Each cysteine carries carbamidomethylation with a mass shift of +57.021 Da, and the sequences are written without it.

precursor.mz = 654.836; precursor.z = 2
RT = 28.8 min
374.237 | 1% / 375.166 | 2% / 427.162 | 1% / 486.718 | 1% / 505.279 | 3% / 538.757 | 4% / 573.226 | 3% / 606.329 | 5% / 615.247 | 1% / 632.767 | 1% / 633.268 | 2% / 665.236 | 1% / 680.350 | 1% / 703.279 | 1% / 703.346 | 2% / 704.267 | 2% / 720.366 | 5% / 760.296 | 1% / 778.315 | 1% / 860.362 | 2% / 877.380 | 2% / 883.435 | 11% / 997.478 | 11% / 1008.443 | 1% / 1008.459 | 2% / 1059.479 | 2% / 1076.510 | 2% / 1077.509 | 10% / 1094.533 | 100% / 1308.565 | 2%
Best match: TIPNYNTMGVAK
Est. probability: 0.99
Molecular formula: C57H93N15O18S | Calculated mass: 1307.6544 Da | Backbone bonds with an ion: 7 of 11 | Neutral mass: 1307.657 Da | Order not shown by the fragments: T1-I2, G9-K12
Ion assignments:
* 374.237 = y4
* 375.166 = int PNY
* 505.279 = y5
* 538.757 = y10-H2O²⁺
* 606.329 = y6
* 703.346 = b6
* 720.366 = y7
* 883.435 = y8
* 997.478 = y9
* 1076.510 = y10-H2O
* 1077.509 = y10-NH3
* 1094.533 = y10

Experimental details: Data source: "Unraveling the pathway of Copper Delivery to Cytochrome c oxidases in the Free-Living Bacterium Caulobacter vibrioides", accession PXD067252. The sample comes from Caulobacter vibrioides NA1000. Sample details: strain: NA1000; material: whole cells. enzyme=trypsin. Note that the instrument was timsTOF Pro.